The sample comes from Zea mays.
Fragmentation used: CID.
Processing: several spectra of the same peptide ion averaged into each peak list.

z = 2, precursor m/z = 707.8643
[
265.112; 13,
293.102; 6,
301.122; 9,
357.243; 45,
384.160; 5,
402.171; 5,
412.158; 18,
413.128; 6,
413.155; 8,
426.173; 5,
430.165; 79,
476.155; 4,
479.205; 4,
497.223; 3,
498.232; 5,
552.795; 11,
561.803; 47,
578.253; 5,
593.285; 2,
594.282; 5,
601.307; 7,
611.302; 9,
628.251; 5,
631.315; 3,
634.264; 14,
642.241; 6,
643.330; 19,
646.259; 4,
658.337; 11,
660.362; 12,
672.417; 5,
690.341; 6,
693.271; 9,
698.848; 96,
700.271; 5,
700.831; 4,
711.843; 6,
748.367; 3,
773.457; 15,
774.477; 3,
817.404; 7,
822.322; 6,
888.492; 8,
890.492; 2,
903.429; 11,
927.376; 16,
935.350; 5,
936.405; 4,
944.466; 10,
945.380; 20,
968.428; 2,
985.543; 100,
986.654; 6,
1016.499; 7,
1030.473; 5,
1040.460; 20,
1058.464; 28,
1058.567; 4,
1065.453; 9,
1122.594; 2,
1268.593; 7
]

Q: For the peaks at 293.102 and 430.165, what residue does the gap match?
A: They sit 137.063 apart, and that matches histidine (H) (residue mass 137.059).

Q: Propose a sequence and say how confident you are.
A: EYHPDTTTLPLK (confidence 99%)

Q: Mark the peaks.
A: y9 (985.543); prec-18(2+) (698.848); b3 (430.165); y10(2+) (561.803); y3 (357.243); b9 (1058.464); b9-18 (1040.460); b8 (945.380); y11(2+) (643.330); b3-18 (412.158); b8-18 (927.376); y7 (773.457); a2 (265.112); y10-18(2+) (552.795); int YH (301.122); y8 (888.492); b3-18+i (413.155); b11 (1268.593); b5 (642.241); b2 (293.102); a3 (402.171); b10(2+) (578.253); a9 (1030.473); y6 (672.417); y10 (1122.594)